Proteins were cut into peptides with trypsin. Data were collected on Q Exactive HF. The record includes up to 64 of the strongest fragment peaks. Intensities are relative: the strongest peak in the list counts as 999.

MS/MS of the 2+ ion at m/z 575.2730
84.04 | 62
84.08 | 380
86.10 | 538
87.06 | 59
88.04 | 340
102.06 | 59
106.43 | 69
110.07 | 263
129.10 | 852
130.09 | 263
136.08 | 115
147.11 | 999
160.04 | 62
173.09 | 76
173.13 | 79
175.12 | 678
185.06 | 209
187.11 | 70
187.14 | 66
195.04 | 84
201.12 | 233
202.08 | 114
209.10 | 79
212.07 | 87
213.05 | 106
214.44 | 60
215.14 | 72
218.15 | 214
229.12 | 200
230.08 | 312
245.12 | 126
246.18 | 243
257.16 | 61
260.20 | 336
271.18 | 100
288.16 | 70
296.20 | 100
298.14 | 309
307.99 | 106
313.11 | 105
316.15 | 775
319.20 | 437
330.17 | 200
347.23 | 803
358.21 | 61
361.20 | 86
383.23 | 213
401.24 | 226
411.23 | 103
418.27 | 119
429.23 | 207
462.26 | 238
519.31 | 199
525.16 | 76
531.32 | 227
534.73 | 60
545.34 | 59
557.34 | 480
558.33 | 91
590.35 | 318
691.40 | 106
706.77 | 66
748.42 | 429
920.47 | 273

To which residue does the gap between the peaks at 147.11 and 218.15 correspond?
The spacing comes out at 71.04. That corresponds to alanine (A), residue mass 71.04.

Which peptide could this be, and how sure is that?
#1 DNGDGTATVTAK	99%

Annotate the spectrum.
y1 = 147.11; y2 = 218.15; y3 = 319.20; y4 = 418.27; y5 = 519.31; y6 = 590.35; y7 = 691.40; y8 = 748.42; y10 = 920.47; b2 = 230.08; y1-H2O = 129.10; y1-NH3 = 130.09; y2-NH3 = 201.12; y4-NH3 = 401.24; b2-H2O = 212.07; b2-NH3 = 213.05; a1 = 88.04; a2 = 202.08; imm(K-NH3) = 84.08; imm(N) = 87.06